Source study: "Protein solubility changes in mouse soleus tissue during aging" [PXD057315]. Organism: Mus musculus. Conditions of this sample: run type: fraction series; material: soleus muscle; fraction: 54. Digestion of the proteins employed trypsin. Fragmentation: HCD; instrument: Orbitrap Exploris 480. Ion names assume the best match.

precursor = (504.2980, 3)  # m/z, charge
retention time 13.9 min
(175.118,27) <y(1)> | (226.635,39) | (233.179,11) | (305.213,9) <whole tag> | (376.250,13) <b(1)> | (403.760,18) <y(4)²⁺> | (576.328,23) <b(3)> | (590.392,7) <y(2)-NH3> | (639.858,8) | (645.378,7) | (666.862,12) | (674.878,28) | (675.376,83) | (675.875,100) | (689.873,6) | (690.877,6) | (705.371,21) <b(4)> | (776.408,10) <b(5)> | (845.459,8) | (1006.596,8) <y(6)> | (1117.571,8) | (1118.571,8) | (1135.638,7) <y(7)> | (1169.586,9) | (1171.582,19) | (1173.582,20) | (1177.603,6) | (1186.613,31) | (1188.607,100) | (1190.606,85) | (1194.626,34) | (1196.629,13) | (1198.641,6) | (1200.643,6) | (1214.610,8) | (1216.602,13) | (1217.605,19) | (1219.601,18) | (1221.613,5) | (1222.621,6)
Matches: {"[TMTpro]-AEAEAQK[TMTpro]R": "99%"}
Modifications: a TMTpro tag on the N-terminus and a TMTpro tag on K7
Chemical formula: C52[13C]14H113N15[15N]4O20
Monoisotopic mass: 1509.8760 Da
Explained intensity: 17%
Bonds covered: 6 of 7
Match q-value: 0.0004
Source protein: LIM domain only 7 (Lmo7, A0AAQ4VMW3)
Position in protein: 1403-1410
Organism: Mus musculus
Neutral mass: 1509.872 Da
Residues the ladder does not order: Q6-K7